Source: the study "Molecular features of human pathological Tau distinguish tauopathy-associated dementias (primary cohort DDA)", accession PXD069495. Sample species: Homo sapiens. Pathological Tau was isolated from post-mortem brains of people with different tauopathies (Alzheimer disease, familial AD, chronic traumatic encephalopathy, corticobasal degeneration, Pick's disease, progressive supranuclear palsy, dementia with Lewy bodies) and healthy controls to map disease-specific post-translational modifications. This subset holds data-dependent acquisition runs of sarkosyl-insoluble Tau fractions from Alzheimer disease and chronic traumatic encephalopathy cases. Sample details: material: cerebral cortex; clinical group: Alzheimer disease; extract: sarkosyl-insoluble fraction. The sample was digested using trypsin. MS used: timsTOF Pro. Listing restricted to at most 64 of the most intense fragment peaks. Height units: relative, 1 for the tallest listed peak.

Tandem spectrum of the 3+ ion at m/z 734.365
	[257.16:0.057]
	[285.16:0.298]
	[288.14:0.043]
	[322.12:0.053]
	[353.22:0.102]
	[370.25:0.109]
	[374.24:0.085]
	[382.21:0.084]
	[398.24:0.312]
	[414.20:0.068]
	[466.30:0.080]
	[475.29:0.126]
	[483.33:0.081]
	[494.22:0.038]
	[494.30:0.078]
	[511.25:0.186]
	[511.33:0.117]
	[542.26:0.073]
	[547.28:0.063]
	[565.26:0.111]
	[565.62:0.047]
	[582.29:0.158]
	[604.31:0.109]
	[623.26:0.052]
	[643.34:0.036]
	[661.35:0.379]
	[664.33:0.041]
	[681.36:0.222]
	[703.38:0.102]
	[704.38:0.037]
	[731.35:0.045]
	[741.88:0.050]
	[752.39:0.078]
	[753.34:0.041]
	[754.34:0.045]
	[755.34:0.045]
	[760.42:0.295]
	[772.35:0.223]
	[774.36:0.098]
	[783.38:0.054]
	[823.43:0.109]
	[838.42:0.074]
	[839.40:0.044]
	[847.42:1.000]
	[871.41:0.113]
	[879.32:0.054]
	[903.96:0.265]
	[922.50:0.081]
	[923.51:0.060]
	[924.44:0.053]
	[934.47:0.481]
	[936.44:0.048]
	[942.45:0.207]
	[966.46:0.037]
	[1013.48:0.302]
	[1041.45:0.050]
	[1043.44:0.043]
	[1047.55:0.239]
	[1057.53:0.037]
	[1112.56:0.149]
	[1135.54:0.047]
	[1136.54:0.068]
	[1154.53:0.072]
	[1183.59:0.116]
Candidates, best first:
#1 SVSQGFC[Propionamide]FNILC[Propionamide]VGETGLGK: 0.90
Chemical formula: C96H153N25O30S2 | Theoretical neutral mass: 2200.0657 Da | Intensity explained: 22% | Bonds covered: 8 of 19 | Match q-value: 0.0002 | Taxon: Homo sapiens
Assignments: 934.47 y9 | 661.35 y7 | 760.42 y8 | 1047.55 y10 | 475.29 y5 | 374.24 y4 | 1154.53 b10 | 1041.45 b9 | 1057.53 y19^2 | 643.34 y7-H2O